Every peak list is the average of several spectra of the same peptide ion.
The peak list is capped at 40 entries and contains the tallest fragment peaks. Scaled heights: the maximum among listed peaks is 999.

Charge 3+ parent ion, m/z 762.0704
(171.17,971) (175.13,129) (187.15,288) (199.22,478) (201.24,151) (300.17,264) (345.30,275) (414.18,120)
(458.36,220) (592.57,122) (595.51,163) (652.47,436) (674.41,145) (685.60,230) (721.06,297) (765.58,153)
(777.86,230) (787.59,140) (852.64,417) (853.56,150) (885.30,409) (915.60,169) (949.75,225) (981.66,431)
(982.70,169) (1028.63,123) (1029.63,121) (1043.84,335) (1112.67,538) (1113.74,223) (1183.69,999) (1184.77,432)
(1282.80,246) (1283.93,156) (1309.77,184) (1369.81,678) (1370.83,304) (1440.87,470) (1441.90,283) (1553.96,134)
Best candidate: VVTSEGSALASVAMESLGHIGLR
Estimated probability: 0.99
Formula: C97H166N28O33S
Calculated monoisotopic mass: 2283.1893 Da
Order not fixed by the main ion series: G6-A8, G21-L22
Annotation: 171.17 is a2 | 175.13 is y1 | 199.22 is b2 | 300.17 is b3 | 345.30 is y3 | 458.36 is y4 | 592.57 is y11++ | 595.51 is y5 | 652.47 is y6 | 685.60 is y13++ | 721.06 is y14++ | 765.58 is y7 | 777.86 is y15++ | 852.64 is y8 | 853.56 is y8 M+1 | 885.30 is y18++ | 915.60 is b10 | 949.75 is y19++ | 981.66 is y9 | 982.70 is y9 M+1 | 1043.84 is y21++ | 1112.67 is y10 | 1113.74 is y10 M+1 | 1183.69 is y11 | 1184.77 is y11 M+1 | 1282.80 is y12 | 1283.93 is y12 M+1 | 1369.81 is y13 | 1370.83 is y13 M+1 | 1440.87 is y14 | 1441.90 is y14 M+1 | 1553.96 is y15

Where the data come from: The sample comes from Zea mays. Precursors were fragmented using HCD. Fragments were measured at unit resolution, so match them within 0.5 m/z.